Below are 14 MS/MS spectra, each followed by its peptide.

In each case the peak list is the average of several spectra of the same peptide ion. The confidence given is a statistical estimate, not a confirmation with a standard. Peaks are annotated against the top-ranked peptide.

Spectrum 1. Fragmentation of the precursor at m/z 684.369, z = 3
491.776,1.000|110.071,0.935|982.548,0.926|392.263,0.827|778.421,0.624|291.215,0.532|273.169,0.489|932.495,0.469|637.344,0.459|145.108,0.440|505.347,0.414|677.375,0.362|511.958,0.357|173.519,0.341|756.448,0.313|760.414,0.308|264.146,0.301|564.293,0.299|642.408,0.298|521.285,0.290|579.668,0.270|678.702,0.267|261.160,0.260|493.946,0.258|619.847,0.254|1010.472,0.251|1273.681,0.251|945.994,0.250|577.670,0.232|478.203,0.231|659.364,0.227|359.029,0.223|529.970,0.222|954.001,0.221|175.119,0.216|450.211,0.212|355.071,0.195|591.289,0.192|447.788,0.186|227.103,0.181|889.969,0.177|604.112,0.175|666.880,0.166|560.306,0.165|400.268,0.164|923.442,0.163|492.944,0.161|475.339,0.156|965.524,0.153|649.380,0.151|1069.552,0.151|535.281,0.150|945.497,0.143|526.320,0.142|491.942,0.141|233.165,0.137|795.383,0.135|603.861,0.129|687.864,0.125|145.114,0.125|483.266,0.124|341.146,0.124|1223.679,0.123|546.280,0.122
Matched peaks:
291.215: y1 +K[iTRAQ4plex]
392.263: y2 +T
505.347: y3 +I
642.408: y4 +H
756.448: y5 +N
982.548: y7 +PE
491.776: y7^2
560.306: y8^2 +H
1273.681: y10 +PG
637.344: y10^2
687.864: y11^2 +T
889.969: y15^2
273.169: b1 +[iTRAQ4plex]-Q
564.293: b4 +FGS
677.375: b5 +L
778.421: b6 +T
932.495: b8 +PG
1069.552: b9 +H
535.281: b9^2
965.524: y7-17
483.266: y7-17^2
546.280: b4-18
659.364: b5-18
760.414: b6-18
649.380: a5
678.702: parent-17^3
227.103: int(PE)
341.146: int(PEN)
478.203: int(HPEN)
591.289: int(PENHI)
110.071: immonium H
145.108: whole tag
Top hit: [iTRAQ4plex]-QFGSLTPGHPENHITK[iTRAQ4plex] [0.99]
Mods: an iTRAQ 4-plex tag on the N-terminus and an iTRAQ 4-plex tag on K16 | Explained intensity: 64% | Residues whose order the peaks leave open: F2-S4, P7-G8, P10-E11

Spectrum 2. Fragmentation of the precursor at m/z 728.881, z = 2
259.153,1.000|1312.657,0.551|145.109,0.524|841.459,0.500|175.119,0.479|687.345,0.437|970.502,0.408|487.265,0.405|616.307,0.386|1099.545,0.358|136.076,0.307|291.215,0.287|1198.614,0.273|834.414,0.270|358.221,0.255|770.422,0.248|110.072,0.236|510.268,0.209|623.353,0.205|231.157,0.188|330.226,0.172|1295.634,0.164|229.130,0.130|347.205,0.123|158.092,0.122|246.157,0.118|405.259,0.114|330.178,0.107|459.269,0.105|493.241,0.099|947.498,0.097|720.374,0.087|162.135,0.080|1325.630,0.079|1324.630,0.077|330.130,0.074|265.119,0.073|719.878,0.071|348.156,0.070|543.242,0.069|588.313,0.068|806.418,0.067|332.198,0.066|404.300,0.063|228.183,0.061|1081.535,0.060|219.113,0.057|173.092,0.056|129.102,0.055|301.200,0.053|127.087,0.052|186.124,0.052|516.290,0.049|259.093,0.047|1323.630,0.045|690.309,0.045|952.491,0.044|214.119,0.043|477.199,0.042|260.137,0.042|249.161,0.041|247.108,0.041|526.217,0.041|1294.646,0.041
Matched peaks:
175.119: y1 +R
246.157: y2 +A
347.205: y3 +T
510.268: y4 +Y
623.353: y5 +L
770.422: y6 +F
841.459: y7 +A
970.502: y8 +E
1099.545: y9 +E
1198.614: y10 +V
259.153: b1 +[iTRAQ4plex]-N
358.221: b2 +V
487.265: b3 +E
616.307: b4 +E
687.345: b5 +A
834.414: b6 +F
947.498: b7 +L
158.092: y1-17
229.130: y2-17
330.178: y3-17
493.241: y4-17
952.491: y8-18
1081.535: y9-18
231.157: a1
330.226: a2
459.269: a3
588.313: a4
806.418: a6
719.878: parent-18^2
720.374: parent-17^2
173.092: int(TA)
219.113: int(AF)
247.108: int(YT-18)
259.093: int(EE)
265.119: int(YT)
330.130: int(EEA)
332.198: int(AFL)
348.156: int(EAF)
477.199: int(EEAF)
136.076: immonium Y
145.109: whole tag
Top hit: [iTRAQ4plex]-NVEEAFLYTAR [0.99]
Mods: an iTRAQ 4-plex tag on the N-terminus | Explained intensity: 78% | Residues whose order the peaks leave open: none

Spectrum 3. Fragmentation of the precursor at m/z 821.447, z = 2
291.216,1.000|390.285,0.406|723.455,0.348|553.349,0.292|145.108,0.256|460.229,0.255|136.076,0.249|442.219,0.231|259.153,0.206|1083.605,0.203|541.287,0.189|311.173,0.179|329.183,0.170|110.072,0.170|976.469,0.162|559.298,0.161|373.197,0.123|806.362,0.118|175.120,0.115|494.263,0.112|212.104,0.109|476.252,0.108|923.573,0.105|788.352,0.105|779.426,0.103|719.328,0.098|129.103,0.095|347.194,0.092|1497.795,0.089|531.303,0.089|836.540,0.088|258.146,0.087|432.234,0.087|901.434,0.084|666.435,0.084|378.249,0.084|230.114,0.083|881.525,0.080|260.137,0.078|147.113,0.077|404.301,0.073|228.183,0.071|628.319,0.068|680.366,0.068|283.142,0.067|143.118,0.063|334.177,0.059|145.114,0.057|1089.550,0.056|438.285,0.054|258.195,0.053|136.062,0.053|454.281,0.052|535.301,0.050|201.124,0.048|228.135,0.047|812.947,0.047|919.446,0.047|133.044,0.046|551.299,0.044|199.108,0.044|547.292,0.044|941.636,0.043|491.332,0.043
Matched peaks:
291.216: y1 +K[iTRAQ4plex]
390.285: y2 +V
553.349: y3 +Y
666.435: y4 +L
723.455: y5 +G
836.540: y6 +I
923.573: y7 +S
1083.605: y8 +C[Carbamidomethyl]
259.153: b1 +[iTRAQ4plex]-N
373.197: b2 +N
460.229: b3 +S
559.298: b4 +V
719.328: b5 +C[Carbamidomethyl]
806.362: b6 +S
919.446: b7 +I
976.469: b8 +G
1089.550: b9 +L
442.219: b3-18
541.287: b4-18
788.352: b6-18
901.434: b7-18
432.234: a3
531.303: a4
201.124: int(SI)
258.146: int(SIG)
334.177: int(GLY)
133.044: immonium C(cam)
136.076: immonium Y
145.108: whole tag
Top hit: [iTRAQ4plex]-NNSVC[Carbamidomethyl]SIGLYVK[iTRAQ4plex] [0.99]
Mods: an iTRAQ 4-plex tag on the N-terminus, carbamidomethylation on C5 and an iTRAQ 4-plex tag on K12 | Explained intensity: 65% | Residues whose order the peaks leave open: none

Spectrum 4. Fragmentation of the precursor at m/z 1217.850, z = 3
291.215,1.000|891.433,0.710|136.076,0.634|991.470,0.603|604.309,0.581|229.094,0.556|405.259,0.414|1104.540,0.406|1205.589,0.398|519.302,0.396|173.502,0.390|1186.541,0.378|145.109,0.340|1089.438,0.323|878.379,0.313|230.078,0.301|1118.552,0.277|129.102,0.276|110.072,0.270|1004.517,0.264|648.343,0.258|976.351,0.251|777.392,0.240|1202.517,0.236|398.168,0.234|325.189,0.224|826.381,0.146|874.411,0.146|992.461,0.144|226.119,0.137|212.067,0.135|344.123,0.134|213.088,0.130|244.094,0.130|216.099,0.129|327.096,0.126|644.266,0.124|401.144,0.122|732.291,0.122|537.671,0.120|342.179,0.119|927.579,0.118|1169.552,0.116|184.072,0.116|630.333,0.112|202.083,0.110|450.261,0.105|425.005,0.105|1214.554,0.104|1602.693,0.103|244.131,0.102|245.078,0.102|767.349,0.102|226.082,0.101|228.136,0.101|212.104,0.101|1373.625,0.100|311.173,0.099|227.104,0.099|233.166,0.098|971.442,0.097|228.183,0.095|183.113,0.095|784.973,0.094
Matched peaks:
291.215: y1 +K[iTRAQ4plex]
405.259: y2 +N
519.302: y3 +N
648.343: y4 +E
777.392: y5 +E
891.433: y6 +N
1004.517: y7 +I
1118.552: y8 +N
1205.589: y9 +S
537.671: b7^2
630.333: y4-18
874.411: y6-17
450.261: b3-98
732.291: b5-98
976.351: b7-98
1089.438: b8-98
1202.517: b9-98
342.179: int(NIN)
344.123: int(DNN)
401.144: int(GDNN)
110.072: immonium H
145.109: whole tag
Top hit: [iTRAQ4plex]-S[Phospho]VHS[Phospho]DDEIIGDNNFLEDNQSNINEENNK[iTRAQ4plex] [0.99]
Mods: an iTRAQ 4-plex tag on the N-terminus, phosphorylation on S1, phosphorylation on S4 and an iTRAQ 4-plex tag on K28 | Explained intensity: 44% | Residues whose order the peaks leave open: S1-E7, I8-Q19

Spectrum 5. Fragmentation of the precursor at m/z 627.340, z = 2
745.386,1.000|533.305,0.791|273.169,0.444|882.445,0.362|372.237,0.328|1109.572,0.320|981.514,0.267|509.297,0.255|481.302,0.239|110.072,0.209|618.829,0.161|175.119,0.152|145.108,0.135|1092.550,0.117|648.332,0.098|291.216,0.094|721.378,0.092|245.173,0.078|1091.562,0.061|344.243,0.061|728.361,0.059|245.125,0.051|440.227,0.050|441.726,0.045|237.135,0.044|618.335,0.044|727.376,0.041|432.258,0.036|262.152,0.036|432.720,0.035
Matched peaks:
175.119: y1 +R
262.152: y2 +S
432.258: y4 +GI
533.305: y5 +T
648.332: y6 +D
745.386: y7 +P
882.445: y8 +H
441.726: y8^2
981.514: y9 +V
273.169: b1 +[iTRAQ4plex]-Q
372.237: b2 +V
509.297: b3 +H
721.378: b5 +PD
440.227: b7^2 +TG
245.125: y2-17
727.376: y7-18
728.361: y7-17
432.720: y8-18^2
245.173: a1
344.243: a2
481.302: a3
618.335: parent-18^2
618.829: parent-17^2
237.135: int(VH)
110.072: immonium H
145.108: whole tag
Top hit: [iTRAQ4plex]-QVHPDTGISR [0.99]
Mods: an iTRAQ 4-plex tag on the N-terminus | Explained intensity: 90% | Residues whose order the peaks leave open: none

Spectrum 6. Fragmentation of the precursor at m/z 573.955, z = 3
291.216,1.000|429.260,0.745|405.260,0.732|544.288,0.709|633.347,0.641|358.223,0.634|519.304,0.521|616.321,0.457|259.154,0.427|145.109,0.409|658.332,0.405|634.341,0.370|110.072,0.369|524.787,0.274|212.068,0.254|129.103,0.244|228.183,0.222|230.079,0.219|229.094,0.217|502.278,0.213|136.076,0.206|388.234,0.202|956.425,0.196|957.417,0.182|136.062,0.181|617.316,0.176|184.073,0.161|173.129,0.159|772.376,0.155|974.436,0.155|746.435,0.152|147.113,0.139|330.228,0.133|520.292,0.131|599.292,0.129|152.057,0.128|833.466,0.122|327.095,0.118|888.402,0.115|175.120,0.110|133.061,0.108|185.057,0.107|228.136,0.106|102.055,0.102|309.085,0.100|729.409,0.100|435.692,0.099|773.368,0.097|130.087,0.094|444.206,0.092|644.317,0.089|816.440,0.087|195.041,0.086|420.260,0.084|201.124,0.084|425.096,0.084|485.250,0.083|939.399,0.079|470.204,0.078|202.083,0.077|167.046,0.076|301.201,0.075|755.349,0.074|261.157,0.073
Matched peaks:
291.216: y1 +K[iTRAQ4plex]
405.260: y2 +N
519.304: y3 +N
633.347: y4 +N
746.435: y5 +L
833.466: y6 +S
259.154: b1 +[iTRAQ4plex]-N
358.223: b2 +V
429.260: b3 +A
544.288: b4 +D
658.332: b5 +N
772.376: b6 +N
974.436: b8 +DS
388.234: y2-17
502.278: y3-17
616.321: y4-17
729.409: y5-17
816.440: y6-17
755.349: b6-17
956.425: b8-18
957.417: b8-17
330.228: a2
173.129: int(SL-28)
201.124: int(SL)
202.083: int(DN-28)
228.136: int(LN)
229.094: int(NN)
230.079: int(DN)
145.109: whole tag
617.316: y4-17 iso1
634.341: y4 iso1
773.368: b6 iso1
Top hit: [iTRAQ4plex]-NVADNNDSLNNNK[iTRAQ4plex] [0.99]
Mods: an iTRAQ 4-plex tag on the N-terminus and an iTRAQ 4-plex tag on K13 | Explained intensity: 70% | Residues whose order the peaks leave open: none

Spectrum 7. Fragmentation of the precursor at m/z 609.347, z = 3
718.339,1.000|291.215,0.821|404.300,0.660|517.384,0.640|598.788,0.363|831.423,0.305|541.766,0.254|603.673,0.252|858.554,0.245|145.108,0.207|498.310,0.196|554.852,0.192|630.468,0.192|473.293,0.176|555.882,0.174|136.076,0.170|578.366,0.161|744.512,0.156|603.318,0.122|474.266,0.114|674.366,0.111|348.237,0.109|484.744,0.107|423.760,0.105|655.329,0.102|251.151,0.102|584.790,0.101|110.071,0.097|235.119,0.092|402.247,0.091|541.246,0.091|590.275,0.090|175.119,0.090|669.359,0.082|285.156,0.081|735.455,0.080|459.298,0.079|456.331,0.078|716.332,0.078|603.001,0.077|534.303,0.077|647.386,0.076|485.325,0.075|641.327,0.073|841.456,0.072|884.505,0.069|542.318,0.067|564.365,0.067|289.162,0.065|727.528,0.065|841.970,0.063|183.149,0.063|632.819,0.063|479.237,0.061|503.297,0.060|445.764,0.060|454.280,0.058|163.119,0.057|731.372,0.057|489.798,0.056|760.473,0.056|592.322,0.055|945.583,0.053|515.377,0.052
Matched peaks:
291.215: y1 +K[iTRAQ4plex]
404.300: y2 +I
517.384: y3 +I
630.468: y4 +I
744.512: y5 +N
858.554: y6 +N
498.310: y7^2 +H
554.852: y8^2 +I
474.266: b3 +[iTRAQ4plex]-SIE
603.318: b4 +E
718.339: b5 +D
831.423: b6 +I
484.744: b7^2 +H
541.766: b8^2 +N
598.788: b9^2 +N
655.329: b10^2 +I
489.798: y7-17^2
590.275: b9-17^2
603.673: parent-17^3
251.151: int(IH)
479.237: int(IHNN)
110.071: immonium H
145.108: whole tag
Top hit: [iTRAQ4plex]-SIEEDIHNNIIIK[iTRAQ4plex] [0.99]
Mods: an iTRAQ 4-plex tag on the N-terminus and an iTRAQ 4-plex tag on K13 | Explained intensity: 65% | Residues whose order the peaks leave open: S1-E3

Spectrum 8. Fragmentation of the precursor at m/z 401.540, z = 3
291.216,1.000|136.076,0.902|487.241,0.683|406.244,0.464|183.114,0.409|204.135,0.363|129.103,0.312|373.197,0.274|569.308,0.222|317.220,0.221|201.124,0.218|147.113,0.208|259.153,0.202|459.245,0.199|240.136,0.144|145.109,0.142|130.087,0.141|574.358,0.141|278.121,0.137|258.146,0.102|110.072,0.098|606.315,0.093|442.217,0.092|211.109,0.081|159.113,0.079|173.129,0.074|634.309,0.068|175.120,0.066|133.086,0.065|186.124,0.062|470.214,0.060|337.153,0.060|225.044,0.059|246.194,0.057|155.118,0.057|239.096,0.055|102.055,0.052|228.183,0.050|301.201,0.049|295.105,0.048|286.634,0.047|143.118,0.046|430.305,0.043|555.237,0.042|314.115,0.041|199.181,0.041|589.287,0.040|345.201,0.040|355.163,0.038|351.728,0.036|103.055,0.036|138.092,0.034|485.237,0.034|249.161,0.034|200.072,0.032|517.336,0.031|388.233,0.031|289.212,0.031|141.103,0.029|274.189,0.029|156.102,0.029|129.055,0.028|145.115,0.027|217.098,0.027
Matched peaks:
291.216: y1 +K[iTRAQ4plex]
406.244: y2 +D
569.308: y3 +Y
259.153: b1 +[iTRAQ4plex]-N
373.197: b2 +N
487.241: b3 +N
634.309: b4 +F
274.189: y1-17
388.233: y2-18
470.214: b3-17
345.201: a2
459.245: a3
606.315: a4
136.076: immonium Y
145.109: whole tag
Top hit: [iTRAQ4plex]-NNNFYDK[iTRAQ4plex] [0.99]
Mods: an iTRAQ 4-plex tag on the N-terminus and an iTRAQ 4-plex tag on K7 | Explained intensity: 51% | Residues whose order the peaks leave open: none

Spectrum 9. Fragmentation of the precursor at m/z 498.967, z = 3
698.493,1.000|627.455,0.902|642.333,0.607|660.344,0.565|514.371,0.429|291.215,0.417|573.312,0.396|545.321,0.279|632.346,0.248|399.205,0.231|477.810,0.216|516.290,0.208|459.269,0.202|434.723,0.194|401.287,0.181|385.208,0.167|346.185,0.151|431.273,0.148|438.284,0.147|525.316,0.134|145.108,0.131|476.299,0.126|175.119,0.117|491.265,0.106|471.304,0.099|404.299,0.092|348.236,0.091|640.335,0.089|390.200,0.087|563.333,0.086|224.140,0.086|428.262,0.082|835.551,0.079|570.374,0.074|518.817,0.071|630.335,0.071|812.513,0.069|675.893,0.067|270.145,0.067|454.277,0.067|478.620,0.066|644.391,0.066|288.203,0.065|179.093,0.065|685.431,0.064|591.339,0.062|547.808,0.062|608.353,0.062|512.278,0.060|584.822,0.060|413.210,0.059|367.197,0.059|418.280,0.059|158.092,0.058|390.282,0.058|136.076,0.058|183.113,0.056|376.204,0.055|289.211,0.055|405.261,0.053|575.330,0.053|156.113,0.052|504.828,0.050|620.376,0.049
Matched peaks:
175.119: y1 +R
288.203: y2 +L
401.287: y3 +L
514.371: y4 +L
627.455: y5 +L
698.493: y6 +A
835.551: y7 +H
418.280: y7^2
518.817: y10^2 +GGS
346.185: b3 +[iTRAQ4plex]-SGG
459.269: b4 +L
516.290: b5 +G
573.312: b6 +G
660.344: b7 +S
399.205: b8^2 +H
434.723: b9^2 +A
491.265: b10^2 +L
547.808: b11^2 +L
158.092: y1-17
642.333: b7-18
390.200: b8-18^2
431.273: a4
545.321: a6
632.346: a7
145.108: whole tag
Top hit: [iTRAQ4plex]-SGGLGGSHALLLLR [0.99]
Mods: an iTRAQ 4-plex tag on the N-terminus | Explained intensity: 66% | Residues whose order the peaks leave open: S1-G3

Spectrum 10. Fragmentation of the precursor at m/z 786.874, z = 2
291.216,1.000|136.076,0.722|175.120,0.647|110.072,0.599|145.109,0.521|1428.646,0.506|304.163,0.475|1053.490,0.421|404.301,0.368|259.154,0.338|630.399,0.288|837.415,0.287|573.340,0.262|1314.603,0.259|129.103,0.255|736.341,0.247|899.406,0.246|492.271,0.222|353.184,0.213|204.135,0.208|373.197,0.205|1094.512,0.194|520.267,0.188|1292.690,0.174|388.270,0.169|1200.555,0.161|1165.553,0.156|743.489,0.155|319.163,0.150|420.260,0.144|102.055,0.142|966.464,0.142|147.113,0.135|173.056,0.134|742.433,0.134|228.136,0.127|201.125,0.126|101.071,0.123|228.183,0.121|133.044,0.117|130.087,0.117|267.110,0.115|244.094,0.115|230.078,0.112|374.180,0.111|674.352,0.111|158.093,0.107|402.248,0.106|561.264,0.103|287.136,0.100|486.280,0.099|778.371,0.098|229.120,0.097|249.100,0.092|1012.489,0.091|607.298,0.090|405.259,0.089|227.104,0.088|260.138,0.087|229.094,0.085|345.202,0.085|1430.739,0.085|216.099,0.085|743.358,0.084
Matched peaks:
175.120: y1 +R
304.163: y2 +E
561.264: y4 +QE
674.352: y5 +I
837.415: y6 +Y
966.464: y7 +E
1053.490: y8 +S
1200.555: y9 +F
1314.603: y10 +N
259.154: b1 +[iTRAQ4plex]-N
373.197: b2 +N
520.267: b3 +F
607.298: b4 +S
736.341: b5 +E
899.406: b6 +Y
1012.489: b7 +I
158.093: y1-17
287.136: y2-17
345.202: a2
492.271: a3
778.371: parent-17^2
101.071: immonium Q
102.055: immonium E
136.076: immonium Y
145.109: whole tag
Top hit: [iTRAQ4plex]-NNFSEYIQEER [0.99]
Mods: an iTRAQ 4-plex tag on the N-terminus | Explained intensity: 46% | Residues whose order the peaks leave open: Q8-E9

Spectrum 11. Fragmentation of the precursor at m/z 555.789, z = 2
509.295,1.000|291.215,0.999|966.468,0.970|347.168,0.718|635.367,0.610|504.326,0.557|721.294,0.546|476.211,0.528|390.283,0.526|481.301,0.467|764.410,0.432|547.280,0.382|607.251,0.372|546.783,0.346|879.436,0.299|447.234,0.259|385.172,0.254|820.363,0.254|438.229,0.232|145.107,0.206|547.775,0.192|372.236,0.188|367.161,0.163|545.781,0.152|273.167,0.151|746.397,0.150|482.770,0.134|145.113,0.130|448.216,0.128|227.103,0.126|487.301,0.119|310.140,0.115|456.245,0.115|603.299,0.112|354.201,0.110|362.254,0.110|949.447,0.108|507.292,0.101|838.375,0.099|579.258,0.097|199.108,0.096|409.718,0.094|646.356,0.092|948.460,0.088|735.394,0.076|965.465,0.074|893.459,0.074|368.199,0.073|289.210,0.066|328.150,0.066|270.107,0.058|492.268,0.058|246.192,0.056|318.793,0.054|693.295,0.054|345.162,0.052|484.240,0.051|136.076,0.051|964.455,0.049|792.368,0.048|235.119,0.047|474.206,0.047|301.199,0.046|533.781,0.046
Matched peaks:
291.215: y1 +K[iTRAQ4plex]
390.283: y2 +V
504.326: y3 +N
635.367: y4 +M
764.410: y5 +E
879.436: y6 +D
347.168: b2 +[iTRAQ4plex]-SD
476.211: b3 +E
607.251: b4 +M
721.294: b5 +N
820.363: b6 +V
487.301: y3-17
746.397: y5-18
448.216: a3
579.258: a4
693.295: a5
792.368: a6
546.783: parent-18^2
547.280: parent-17^2
345.162: int(MNV)
474.206: int(EMNV)
145.107: whole tag
547.775: parent-17^2 iso1
Top hit: [iTRAQ4plex]-SDEMNVK[iTRAQ4plex] [0.99]
Mods: an iTRAQ 4-plex tag on the N-terminus and an iTRAQ 4-plex tag on K7 | Explained intensity: 54% | Residues whose order the peaks leave open: none

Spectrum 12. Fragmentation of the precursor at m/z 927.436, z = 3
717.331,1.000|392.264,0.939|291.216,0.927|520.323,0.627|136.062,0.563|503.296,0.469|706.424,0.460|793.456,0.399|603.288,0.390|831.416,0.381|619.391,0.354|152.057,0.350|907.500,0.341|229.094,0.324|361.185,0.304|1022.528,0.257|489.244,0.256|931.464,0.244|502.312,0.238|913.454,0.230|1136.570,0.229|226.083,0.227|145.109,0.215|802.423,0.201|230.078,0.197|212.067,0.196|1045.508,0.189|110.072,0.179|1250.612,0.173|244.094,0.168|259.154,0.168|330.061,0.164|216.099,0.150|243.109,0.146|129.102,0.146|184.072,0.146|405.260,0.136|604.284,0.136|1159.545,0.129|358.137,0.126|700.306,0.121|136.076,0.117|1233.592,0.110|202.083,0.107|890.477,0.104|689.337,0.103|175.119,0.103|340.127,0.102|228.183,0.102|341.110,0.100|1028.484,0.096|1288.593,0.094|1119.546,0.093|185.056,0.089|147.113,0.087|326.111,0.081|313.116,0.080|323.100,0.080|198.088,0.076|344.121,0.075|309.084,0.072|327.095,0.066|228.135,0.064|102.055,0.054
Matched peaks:
291.216: y1 +K[iTRAQ4plex]
392.264: y2 +T
520.323: y3 +Q
619.391: y4 +V
706.424: y5 +S
793.456: y6 +S
907.500: y7 +N
1022.528: y8 +D
1136.570: y9 +N
1250.612: y10 +N
361.185: b2 +[iTRAQ4plex]-TD
489.244: b3 +Q
603.288: b4 +N
717.331: b5 +N
931.464: b7 +LT
1045.508: b8 +N
1159.545: b9 +N
1288.593: b10 +E
502.312: y3-18
503.296: y3-17
890.477: y7-17
1119.546: y9-17
1233.592: y10-17
700.306: b5-17
913.454: b7-18
1028.484: b8-17
689.337: a5
184.072: int(NS-18)
198.088: int(TN-18)
202.083: int(NS)
216.099: int(TN)
228.135: int(NL)
229.094: int(NN)
230.078: int(ND)
243.109: int(QN)
244.094: int(DQ)
344.121: int(NND)
358.137: int(DQN)
102.055: immonium E
145.109: whole tag
604.284: b4 iso1
Top hit: [iTRAQ4plex]-TDQNNLTNNENQNNDNSSVQTK[iTRAQ4plex] [0.99]
Mods: an iTRAQ 4-plex tag on the N-terminus and an iTRAQ 4-plex tag on K22 | Explained intensity: 74% | Residues whose order the peaks leave open: T1-D2, L6-T7, N11-Q12

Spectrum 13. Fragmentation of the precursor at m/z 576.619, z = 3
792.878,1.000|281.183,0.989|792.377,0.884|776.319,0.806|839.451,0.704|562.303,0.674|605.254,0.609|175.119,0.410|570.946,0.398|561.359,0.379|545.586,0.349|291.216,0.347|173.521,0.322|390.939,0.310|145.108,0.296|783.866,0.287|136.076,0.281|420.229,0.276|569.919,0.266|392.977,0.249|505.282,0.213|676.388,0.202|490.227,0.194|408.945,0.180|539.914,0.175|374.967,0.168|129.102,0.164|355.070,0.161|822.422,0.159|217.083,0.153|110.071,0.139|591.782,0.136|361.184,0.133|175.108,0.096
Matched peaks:
175.119: y1 +R
561.359: y3 +K[iTRAQ4plex]N
281.183: y3^2
676.388: y4 +D
839.451: y5 +Y
420.229: y5^2
505.282: y7^2 +GI
562.303: y8^2 +N
361.184: b2 +[iTRAQ4plex]-SE
490.227: b3 +E
605.254: b4 +D
776.319: b6 +NG
822.422: y5-17
570.946: parent-17^3
136.076: immonium Y
145.108: whole tag
Top hit: [iTRAQ4plex]-SEEDNGIYDK[iTRAQ4plex]NR [0.99]
Mods: an iTRAQ 4-plex tag on the N-terminus and an iTRAQ 4-plex tag on K10 | Explained intensity: 56% | Residues whose order the peaks leave open: S1-E2, K10-N11

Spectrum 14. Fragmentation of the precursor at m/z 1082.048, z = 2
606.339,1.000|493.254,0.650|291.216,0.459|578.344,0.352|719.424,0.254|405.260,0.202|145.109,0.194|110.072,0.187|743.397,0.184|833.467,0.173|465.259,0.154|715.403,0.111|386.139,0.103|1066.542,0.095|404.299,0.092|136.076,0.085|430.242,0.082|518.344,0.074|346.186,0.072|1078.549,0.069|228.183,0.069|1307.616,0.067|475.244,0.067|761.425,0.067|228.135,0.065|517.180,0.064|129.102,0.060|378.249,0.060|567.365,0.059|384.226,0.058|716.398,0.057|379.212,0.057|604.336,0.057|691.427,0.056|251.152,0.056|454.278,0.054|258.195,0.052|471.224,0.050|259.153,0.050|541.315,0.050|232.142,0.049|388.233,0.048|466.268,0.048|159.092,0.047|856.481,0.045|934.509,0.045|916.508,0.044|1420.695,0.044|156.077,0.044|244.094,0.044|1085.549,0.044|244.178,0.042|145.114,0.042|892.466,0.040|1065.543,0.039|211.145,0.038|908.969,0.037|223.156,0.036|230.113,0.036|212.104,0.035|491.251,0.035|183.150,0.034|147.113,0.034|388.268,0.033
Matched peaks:
291.216: y1 +K[iTRAQ4plex]
405.260: y2 +N
518.344: y3 +I
761.425: y5 +NE
892.466: y6 +M
1078.549: y7 +W
1307.616: y9 +ND
1420.695: y10 +I
259.153: b1 +[iTRAQ4plex]-N
346.186: b2 +S
493.254: b3 +F
606.339: b4 +L
743.397: b5 +H
856.481: b6 +I
1085.549: b8 +ND
388.233: y2-17
475.244: b3-18
465.259: a3
578.344: a4
715.403: a5
223.156: int(LH-28)
228.135: int(IN)
244.094: int(NE)
251.152: int(LH)
471.224: int(NEIN)
110.072: immonium H
159.092: immonium W
145.109: whole tag
466.268: a3 iso1
716.398: a5 iso1
Top hit: [iTRAQ4plex]-NSFLHINDWMNEINK[iTRAQ4plex] [0.99]
Mods: an iTRAQ 4-plex tag on the N-terminus and an iTRAQ 4-plex tag on K15 | Explained intensity: 68% | Residues whose order the peaks leave open: N7-D8, N11-E12

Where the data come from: The sample comes from Plasmodium falciparum. Spectra were acquired by HCD fragmentation.